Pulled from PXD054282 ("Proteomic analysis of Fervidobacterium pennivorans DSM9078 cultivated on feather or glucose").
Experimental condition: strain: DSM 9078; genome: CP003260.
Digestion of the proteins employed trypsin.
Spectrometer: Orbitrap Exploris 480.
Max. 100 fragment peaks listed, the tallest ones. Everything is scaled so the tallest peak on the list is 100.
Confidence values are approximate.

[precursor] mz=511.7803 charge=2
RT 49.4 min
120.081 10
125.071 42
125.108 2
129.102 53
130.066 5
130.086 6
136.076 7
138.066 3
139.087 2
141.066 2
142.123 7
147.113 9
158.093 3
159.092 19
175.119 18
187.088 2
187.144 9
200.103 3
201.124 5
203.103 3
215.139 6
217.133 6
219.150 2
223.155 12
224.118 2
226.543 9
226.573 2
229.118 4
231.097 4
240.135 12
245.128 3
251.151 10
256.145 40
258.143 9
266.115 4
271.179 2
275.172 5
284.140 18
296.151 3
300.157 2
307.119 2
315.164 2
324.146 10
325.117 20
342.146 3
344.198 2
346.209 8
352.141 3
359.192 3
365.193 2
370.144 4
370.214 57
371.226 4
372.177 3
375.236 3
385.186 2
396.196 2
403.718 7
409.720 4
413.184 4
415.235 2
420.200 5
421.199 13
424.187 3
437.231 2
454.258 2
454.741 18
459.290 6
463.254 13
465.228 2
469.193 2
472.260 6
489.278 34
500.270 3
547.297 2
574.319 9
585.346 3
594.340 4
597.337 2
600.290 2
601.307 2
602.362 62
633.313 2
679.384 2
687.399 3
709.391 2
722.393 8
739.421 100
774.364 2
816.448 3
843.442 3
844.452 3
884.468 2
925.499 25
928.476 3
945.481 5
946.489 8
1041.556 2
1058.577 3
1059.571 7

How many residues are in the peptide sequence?
8 residues.

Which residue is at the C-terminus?
R, that is, arginine.

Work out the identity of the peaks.
| m/z | ion |
|---|---|
| 158.093 | y1-NH3 |
| 159.092 | Imm-W |
| 175.119 | y1 |
| 201.124 | SI internal |
| 223.155 | HI-CO internal |
| 251.151 | HI internal |
| 256.145 | a2 |
| 271.179 | y2-NH3 |
| 284.140 | b2 |
| 296.151 | WH-CO internal |
| 315.164 | INS internal |
| 324.146 | WH internal |
| 365.193 | HIN internal |
| 370.214 | y6++ |
| 375.236 | y3 |
| 421.199 | b3 |
| 437.231 | WHI internal |
| 454.741 | y7-NH3++ |
| 463.254 | y7++ |
| 489.278 | y4 |
| 602.362 | y5 |
| 722.393 | y6-NH3 |
| 739.421 | y6 |
| 925.499 | y7 |

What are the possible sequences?
PWHINSIR, 99%

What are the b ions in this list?
b2 and b3.

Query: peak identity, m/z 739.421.
The identity of the m/z 739.421 peak is y6: the last 6 residues (HINSIR), charge 1+.

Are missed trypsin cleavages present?
None present.